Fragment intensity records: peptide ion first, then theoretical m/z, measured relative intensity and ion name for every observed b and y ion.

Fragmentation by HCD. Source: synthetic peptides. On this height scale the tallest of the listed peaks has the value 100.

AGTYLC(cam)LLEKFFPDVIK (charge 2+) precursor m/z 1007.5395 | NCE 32
129.066	3	b2
147.113	85	y1
230.114	28	b3
260.197	51	y2
359.265	18	y3
393.177	16	b4
474.292	6	y4
506.261	20	b5
571.345	100	y5
575.302	7	b10^2
666.292	9	b6
718.413	36	y6
754.913	12	y12^2
779.376	14	b7
811.455	16	y13^2
865.482	33	y7
892.460	16	b8
892.986	8	y14^2
943.510	16	y15^2
993.577	33	y8
1021.502	17	b9
1122.619	33	y9
1149.597	8	b10
1235.703	35	y10
1296.666	30	b11
1348.787	20	y11
1443.734	27	b12
1508.818	33	y12
1621.902	17	y13
1754.882	8	b15

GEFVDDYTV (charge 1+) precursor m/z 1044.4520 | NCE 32
187.071	36	b2
219.134	6	y2
334.140	100	b3
382.197	2	y3
433.208	12	b4
548.235	12	b5
612.251	5	y5
663.262	8	b6
826.325	4	b7

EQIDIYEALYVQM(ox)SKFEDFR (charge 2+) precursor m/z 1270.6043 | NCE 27
258.108	5	b2
322.187	37	y2
486.219	8	b4
599.304	6	b5
713.325	12	y5
889.925	5	y14^2
962.447	11	b8
971.456	7	y15^2
1027.998	13	y16^2
1075.531	19	b9
1142.054	6	y18^2
1203.546	17	y9
1238.594	100	b10
1302.615	12	y10
1465.678	22	y11
1578.762	9	y12
1649.799	6	y13
1778.842	7	y14

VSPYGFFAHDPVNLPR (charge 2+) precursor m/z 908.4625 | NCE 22
272.172	7	y2
385.256	1	y3
499.299	1	y4
651.314	7	b6
656.844	1	y11^2
685.354	6	y12^2
695.420	39	y6
798.382	7	b7
810.447	11	y7
815.412	100	y14^2
858.928	11	y15^2
869.419	7	b8
947.506	16	y8
1006.478	8	b9
1018.543	11	y9
1121.505	26	b10
1165.611	11	y10
1312.680	2	y11
1369.701	4	y12
1431.669	1	b13
1544.753	4	b14

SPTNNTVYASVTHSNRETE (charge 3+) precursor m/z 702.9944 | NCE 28
148.060	8	y1
185.092	23	b2
249.108	2	y2
286.140	8	b3
400.183	7	b4
436.696	16	y7^2
487.220	17	y8^2
514.226	5	b5
534.252	3	y4
536.755	5	y9^2
580.271	14	y10^2
615.273	4	b6
615.789	15	y11^2
648.295	10	y5
697.321	100	y12^2
714.342	6	b7
735.327	33	y6
746.855	30	y13^2
797.379	30	y14^2
854.400	25	y15^2
872.386	25	y7
877.405	4	b8
911.422	29	y16^2
948.442	2	b9
961.946	32	y17^2
973.433	30	y8
1072.502	7	y9
1159.534	16	y10
1230.571	11	y11
1393.634	11	y12

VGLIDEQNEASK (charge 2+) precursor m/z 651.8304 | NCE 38
147.113	91	y1
157.097	45	b2
234.145	33	y2
270.181	62	b3
305.182	25	y3
434.225	29	y4
517.243	14	y9^2
548.267	33	y5
676.326	24	y6
805.369	44	y7
920.396	100	y8
1033.480	41	y9
1203.585	12	y11

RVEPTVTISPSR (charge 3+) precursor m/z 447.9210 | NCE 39
175.119	39	y1
180.106	8	y3^2
256.177	9	b2
262.151	10	y2
292.164	1	b5^2
359.204	40	y3
385.219	65	b3
392.222	2	b7^2
446.236	100	y4
482.272	7	b4
559.320	45	y5
583.320	61	b5
584.322	15	b11^2
660.367	48	y6
682.388	19	b6
759.436	6	y7
783.436	14	b7

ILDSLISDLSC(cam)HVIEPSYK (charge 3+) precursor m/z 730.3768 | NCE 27
147.113	15	y1
227.175	43	b2
342.202	18	b3
429.234	22	b4
494.261	42	y4
542.318	17	b5
724.348	14	y12^2
767.864	38	y13^2
824.406	87	y14^2
880.948	17	y15^2
924.464	28	y16^2
981.977	100	y17^2
1534.721	14	y13

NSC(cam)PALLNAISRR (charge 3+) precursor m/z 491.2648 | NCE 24
175.119	1	y1
202.082	7	b2
358.712	1	y6^2
362.113	8	b3
415.254	2	y7^2
471.796	3	y8^2
507.314	5	y9^2
555.841	100	y10^2
635.856	39	y11^2
679.372	13	y12^2

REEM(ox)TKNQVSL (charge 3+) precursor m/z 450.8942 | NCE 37
132.102	100	y1
219.134	90	y2
281.618	5	b4^2
286.151	21	b2
396.189	9	b6^2
415.194	38	b3
453.211	33	b7^2
517.240	24	b8^2
562.229	25	b4
663.277	50	b5
791.372	22	b6
905.415	5	b7

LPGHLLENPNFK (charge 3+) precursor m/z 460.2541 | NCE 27
147.113	3	y1
203.116	1	b4^2
211.144	1	b2
253.142	5	y4^2
259.658	3	b5^2
294.181	5	y2
316.200	1	b6^2
374.685	1	y6^2
380.721	2	b7^2
405.224	18	b4
408.224	2	y3
431.227	1	y7^2
437.743	1	b8^2
486.269	1	b9^2
487.769	1	y8^2
505.277	20	y4
518.309	12	b5
556.298	18	y9^2
584.809	12	y10^2
616.825	1	b11^2
619.320	12	y5
631.393	2	b6
633.336	100	y11^2
748.362	15	y6
760.435	2	b7
861.446	15	y7
874.478	2	b8
974.531	10	y8
1085.574	1	b10
1111.589	1	y9
1168.611	1	y10